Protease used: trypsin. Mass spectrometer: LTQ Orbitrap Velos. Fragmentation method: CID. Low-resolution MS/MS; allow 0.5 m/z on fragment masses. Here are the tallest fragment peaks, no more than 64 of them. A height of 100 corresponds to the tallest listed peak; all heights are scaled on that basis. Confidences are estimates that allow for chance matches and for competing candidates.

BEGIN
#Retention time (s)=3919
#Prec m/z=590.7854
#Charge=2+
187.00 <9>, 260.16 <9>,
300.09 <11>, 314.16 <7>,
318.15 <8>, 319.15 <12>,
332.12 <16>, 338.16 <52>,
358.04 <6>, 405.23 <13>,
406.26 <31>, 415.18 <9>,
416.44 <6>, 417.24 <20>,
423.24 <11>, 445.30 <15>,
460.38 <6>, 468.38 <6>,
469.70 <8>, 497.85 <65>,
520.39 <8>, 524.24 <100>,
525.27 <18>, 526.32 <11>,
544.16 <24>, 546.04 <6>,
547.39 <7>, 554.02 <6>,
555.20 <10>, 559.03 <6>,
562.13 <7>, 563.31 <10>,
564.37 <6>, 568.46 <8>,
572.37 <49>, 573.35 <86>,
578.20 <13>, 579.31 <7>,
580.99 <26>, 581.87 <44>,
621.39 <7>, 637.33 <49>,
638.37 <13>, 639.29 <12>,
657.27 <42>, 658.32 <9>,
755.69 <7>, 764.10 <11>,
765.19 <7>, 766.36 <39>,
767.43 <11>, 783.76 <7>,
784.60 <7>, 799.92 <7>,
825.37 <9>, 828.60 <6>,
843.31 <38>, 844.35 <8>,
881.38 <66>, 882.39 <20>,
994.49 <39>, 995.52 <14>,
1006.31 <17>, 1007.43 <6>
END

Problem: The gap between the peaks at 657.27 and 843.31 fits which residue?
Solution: The gap is 186.04, which matches tryptophan (W), residue mass 186.08.

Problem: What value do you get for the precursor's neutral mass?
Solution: 1179.556 Da, which is the difference m/z − 1.00728 multiplied by 2.

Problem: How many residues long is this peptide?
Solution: Length: 9 residues.

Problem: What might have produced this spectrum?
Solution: GELDELWYR
Conf.: 99%

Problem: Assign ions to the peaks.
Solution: 187.00 = b2 | 300.09 = b3 | 319.15 = y4²⁺ | 338.16 = y2 | 415.18 = b4 | 497.85 = y7²⁺ | 524.24 = y3 | 525.27 = y3 13C | 544.16 = b5 | 581.87 = precursor-H2O²⁺ | 637.33 = y4 | 638.37 = y4 13C | 657.27 = b6 | 658.32 = b6 13C | 766.36 = y5 | 767.43 = y5 13C | 825.37 = b7-H2O | 843.31 = b7 | 844.35 = b7 13C | 881.38 = y6 | 882.39 = y6 13C | 994.49 = y7 | 995.52 = y7 13C | 1006.31 = b8 | 1007.43 = b8 13C

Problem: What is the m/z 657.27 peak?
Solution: That's b6 at m/z 657.27, in other words the first 6 residues (GELDEL), charge 1+.

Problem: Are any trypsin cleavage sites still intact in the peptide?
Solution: No, none.

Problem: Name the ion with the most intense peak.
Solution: m/z 524.24 represents y3, namely the last 3 residues (WYR), charge 1+.